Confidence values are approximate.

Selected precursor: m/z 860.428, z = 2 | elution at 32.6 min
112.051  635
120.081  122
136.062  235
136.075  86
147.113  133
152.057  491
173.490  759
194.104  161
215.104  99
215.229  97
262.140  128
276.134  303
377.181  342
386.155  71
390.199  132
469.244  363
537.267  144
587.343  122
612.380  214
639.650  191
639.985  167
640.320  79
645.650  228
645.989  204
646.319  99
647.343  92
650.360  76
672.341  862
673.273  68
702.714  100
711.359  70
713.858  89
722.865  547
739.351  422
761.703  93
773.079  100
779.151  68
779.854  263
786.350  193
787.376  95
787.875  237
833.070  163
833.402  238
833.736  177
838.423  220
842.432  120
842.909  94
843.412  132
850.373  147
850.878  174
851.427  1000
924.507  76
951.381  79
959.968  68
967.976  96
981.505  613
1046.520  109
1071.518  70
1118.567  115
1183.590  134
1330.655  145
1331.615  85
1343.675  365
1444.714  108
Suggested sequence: FQTPQHPSFLFQDK
Conf.: 99%
Mods: none | Chemical formula: C81H114N20O22 | Intensity explained: 43% | Cleavages seen: 8 of 13 | Taxon: Homo sapiens
Assignments: [(120.081, "imm F"), (147.113, "y1"), (262.140, "y2"), (276.134, "b2"), (377.181, "b3"), (390.199, "y3"), (537.267, "y4"), (672.341, "y11²⁺"), (711.359, "a6"), (713.858, "y12-H2O²⁺"), (722.865, "y12²⁺"), (739.351, "b6"), (787.376, "b13²⁺"), (851.427, "precursor-H2O²⁺"), (981.505, "y8"), (1118.567, "y9"), (1183.590, "b10"), (1330.655, "b11"), (1343.675, "y11"), (1444.714, "y12")]

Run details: This one is from Homo sapiens. The study maps GalNAc-type O-glycosylation and glycosaminoglycan (GAG) attachment sites on neuronal proteins. These runs analyse GAG-glycopeptides from the secretome of wild-type SH-SY5Y neuroblastoma cells, used to identify GAG attachment sites, for example on Chromogranin A. Experimental condition: strain: SH-SY5Y; material: conditioned culture medium (secretome); genotype: wild type; medium: serum-free RPMI. The proteins were cleaved with trypsin. Spectra from Orbitrap Fusion, fragmentation method HCD.